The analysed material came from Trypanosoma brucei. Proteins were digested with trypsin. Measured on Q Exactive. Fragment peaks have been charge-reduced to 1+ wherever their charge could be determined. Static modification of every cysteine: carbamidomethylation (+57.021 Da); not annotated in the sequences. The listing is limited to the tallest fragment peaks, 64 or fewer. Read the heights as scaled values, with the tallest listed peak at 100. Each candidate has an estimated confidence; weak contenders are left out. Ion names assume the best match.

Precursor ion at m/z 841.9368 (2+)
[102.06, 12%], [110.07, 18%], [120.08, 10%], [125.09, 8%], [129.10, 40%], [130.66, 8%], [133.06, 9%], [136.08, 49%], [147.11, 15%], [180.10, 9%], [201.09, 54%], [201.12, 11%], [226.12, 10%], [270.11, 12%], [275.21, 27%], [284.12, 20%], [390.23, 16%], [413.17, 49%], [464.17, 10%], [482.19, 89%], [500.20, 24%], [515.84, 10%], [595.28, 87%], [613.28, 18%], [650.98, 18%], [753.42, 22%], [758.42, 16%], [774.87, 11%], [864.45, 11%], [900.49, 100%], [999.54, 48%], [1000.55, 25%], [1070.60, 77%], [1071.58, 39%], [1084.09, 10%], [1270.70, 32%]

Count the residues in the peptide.
Its length is 15 residues.

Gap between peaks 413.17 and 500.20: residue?
The match is serine (S): gap 87.03, residue mass 87.03.

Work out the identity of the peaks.
y1 +K 147.11, y2 +K 275.21, y3 +D 390.23, y6 +SYL 753.42, y7 +F 900.49, y9 +AV 1070.60, y11 +SL 1270.70, b3 +[Gln->pyro-Glu]-QTA 284.12, b4 +E 413.17, b5 +S 500.20, b6 +L 613.28, y1-H2O 129.10, b5-H2O 482.19, b6-H2O 595.28, internal-AE 201.09, internal-SL 201.12, Imm-E 102.06, Imm-F 120.08, Imm-Y 136.08

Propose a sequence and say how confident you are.
1. [Gln->pyro-Glu]-QTAESLAVFSYLDKK [99%]

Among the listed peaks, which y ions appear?
y1, y2, y3, y6, y7, y9 and y11.

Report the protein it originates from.
methionine--tRNA ligase (Tb10.70.6470, Q38C91), residues 121 to 135.

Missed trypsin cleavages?
The enzyme failed to cut after K14, giving a count of 1.

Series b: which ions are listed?
b3, b4, b5 and b6.